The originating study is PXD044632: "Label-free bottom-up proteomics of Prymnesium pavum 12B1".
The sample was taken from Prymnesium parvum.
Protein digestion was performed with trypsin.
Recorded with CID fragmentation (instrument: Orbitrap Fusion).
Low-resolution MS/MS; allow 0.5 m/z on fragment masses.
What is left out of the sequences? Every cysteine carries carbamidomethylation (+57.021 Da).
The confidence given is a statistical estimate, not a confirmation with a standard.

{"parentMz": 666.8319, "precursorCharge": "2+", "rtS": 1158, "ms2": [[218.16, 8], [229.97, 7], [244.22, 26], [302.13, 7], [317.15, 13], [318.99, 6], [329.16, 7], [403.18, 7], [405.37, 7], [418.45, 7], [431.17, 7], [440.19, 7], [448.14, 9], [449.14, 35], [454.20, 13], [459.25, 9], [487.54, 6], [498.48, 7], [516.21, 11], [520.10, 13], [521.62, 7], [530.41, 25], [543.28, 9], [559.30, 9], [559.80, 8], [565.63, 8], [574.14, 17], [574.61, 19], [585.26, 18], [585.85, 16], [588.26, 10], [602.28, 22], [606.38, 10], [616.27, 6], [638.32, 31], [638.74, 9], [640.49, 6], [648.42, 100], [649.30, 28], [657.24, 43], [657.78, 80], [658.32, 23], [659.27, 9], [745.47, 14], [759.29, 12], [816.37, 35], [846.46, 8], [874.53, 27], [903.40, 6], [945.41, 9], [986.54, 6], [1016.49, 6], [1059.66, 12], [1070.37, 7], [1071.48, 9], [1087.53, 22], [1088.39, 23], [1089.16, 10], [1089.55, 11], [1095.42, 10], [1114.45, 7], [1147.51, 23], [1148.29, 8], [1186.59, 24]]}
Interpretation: GSEGKEEEAVAVK - firm
Theoretical neutral mass: 1331.6569 Da | Mass error: -5.7 ppm | Matched intensity: 30% | Bonds covered: 9 of 12 | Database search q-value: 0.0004 | Organism: Prymnesium parvum | Residues whose order the peaks leave open: S2-E3, G4-K5, A9-V10
Fragment ions:
657.78 → parent-H2O²⁺
638.32 → y12²⁺
874.53 → y8
530.41 → y10²⁺
1186.59 → b12
1087.53 → b11
745.47 → y7
317.15 → y3
1059.66 → y10
588.26 → b6
459.25 → b5
846.46 → b8
1070.37 → b11-NH3
431.17 → a5
616.27 → y6
1016.49 → b10
487.54 → y5